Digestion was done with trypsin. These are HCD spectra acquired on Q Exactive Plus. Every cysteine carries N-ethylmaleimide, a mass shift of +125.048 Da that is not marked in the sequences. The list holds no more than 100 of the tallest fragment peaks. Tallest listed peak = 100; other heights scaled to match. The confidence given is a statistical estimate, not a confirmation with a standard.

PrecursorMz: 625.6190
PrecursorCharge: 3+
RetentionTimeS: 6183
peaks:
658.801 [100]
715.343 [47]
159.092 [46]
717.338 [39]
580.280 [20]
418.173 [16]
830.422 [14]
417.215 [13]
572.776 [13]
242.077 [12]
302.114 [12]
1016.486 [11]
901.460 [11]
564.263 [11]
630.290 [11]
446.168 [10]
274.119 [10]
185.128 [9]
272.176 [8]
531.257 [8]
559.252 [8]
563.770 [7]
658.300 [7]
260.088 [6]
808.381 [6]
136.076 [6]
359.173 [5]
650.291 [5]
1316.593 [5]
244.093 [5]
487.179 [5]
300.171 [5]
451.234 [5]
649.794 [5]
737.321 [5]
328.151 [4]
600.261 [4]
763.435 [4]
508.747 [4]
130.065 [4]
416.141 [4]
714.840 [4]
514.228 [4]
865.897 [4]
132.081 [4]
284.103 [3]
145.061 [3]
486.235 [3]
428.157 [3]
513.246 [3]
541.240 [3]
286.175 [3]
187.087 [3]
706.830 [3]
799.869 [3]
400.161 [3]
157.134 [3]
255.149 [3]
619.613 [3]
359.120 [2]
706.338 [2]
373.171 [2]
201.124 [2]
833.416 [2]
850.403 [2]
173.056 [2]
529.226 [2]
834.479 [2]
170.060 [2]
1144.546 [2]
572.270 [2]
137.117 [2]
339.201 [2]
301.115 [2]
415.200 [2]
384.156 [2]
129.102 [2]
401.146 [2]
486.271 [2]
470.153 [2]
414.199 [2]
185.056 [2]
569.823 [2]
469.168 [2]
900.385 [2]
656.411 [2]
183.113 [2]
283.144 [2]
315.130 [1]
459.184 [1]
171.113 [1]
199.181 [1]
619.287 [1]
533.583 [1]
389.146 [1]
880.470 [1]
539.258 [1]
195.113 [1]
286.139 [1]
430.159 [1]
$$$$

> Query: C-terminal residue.
R, that is, arginine.

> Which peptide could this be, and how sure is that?
* GSDWLGDQDAIHYMTR(+10.01) - 99%

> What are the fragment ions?
185.128 is y1, 286.175 is y2, 417.215 is y3, 580.280 is y4, 717.338 is y5, 359.173 is y5 2+, 830.422 is y6, 901.460 is y7, 451.234 is y7 2+, 1016.486 is y8, 508.747 is y8 2+, 1144.546 is y9, 572.776 is y9 2+, 630.290 is y10 2+, 1316.593 is y11, 658.801 is y11 2+, 715.343 is y12 2+, 808.381 is y13 2+, 539.258 is y13 3+, 865.897 is y14 2+, 145.061 is b2, 260.088 is b3, 446.168 is b4, 559.252 is b5, 563.770 is y9-H2O 2+, 564.263 is y9-NH3 2+, 649.794 is y11-H2O 2+, 650.291 is y11-NH3 2+, 706.338 is y12-H2O 2+, 706.830 is y12-NH3 2+, 799.869 is y13-NH3 2+, 242.077 is b3-H2O, 428.157 is b4-H2O, 541.240 is b5-H2O, 418.173 is a4, 531.257 is a5, 619.613 is p-H2O 3+, 171.113 is LG internal, 173.056 is GD internal, 244.093 is DQ internal, 272.176 is WL-CO internal, 274.119 is DW-CO internal, 286.139 is LGD internal, 300.171 is WL internal, 301.115 is GDQ internal, 302.114 is DW internal, 315.130 is QDA internal, 359.120 is DQD internal, 389.146 is SDW internal, 414.199 is LGDQ internal, 415.200 is DWL internal, 416.141 is GDQD internal, 430.159 is DQDA internal, 136.076 is immonium Y, 159.092 is immonium W